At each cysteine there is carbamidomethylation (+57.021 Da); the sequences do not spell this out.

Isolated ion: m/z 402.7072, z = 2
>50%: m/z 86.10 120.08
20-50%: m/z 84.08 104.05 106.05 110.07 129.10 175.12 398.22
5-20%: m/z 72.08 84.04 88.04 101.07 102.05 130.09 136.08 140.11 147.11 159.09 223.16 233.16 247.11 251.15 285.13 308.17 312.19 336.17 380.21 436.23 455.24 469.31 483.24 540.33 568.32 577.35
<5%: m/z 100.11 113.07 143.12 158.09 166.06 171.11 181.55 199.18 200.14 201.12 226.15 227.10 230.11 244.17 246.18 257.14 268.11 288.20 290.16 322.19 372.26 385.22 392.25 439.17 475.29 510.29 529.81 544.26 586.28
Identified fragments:
ion	m/z
y1	106.05
y5	544.26
b3	398.22
b5	568.32
y1-H2O	88.04
b3-H2O	380.21
a2	233.16
a5	540.33
internal LG-CO	143.12
internal LG	171.11
internal HL-CO	223.16
internal HL	251.15
internal FH-CO	257.14
internal FH	285.13
internal HLG	308.17
internal FHLG	455.24
imm L/I	86.10
imm M	104.05
imm H	110.07
imm F	120.08
First choice: LFHLGMS
Posterior probability: 95%
Elemental formula: C37H57N9O9S | Mass error: -0.2 ppm | Share of listed intensity explained: 59% | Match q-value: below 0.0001 | From protein: Sulfide:quinone oxidoreductase, mitochondrial (SQOR, Q9Y6N5) | Position in protein: 444-450 | Taxon: Homo sapiens | Measured neutral mass: 803.400 Da

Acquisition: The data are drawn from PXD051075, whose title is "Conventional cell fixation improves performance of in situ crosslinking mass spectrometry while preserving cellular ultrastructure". The study's record names Escherichia coli and Homo sapiens. Sample conditions: strain: A549; material: cells; treatment: 4% formaldehyde fixation; dose: 1 mM labeling reagent; time: 30 min labeling; medium: Ham's F-12K with 10% FBS. Enzyme used for proteolysis: trypsin. Spectra from Orbitrap Eclipse, fragmentation method HCD.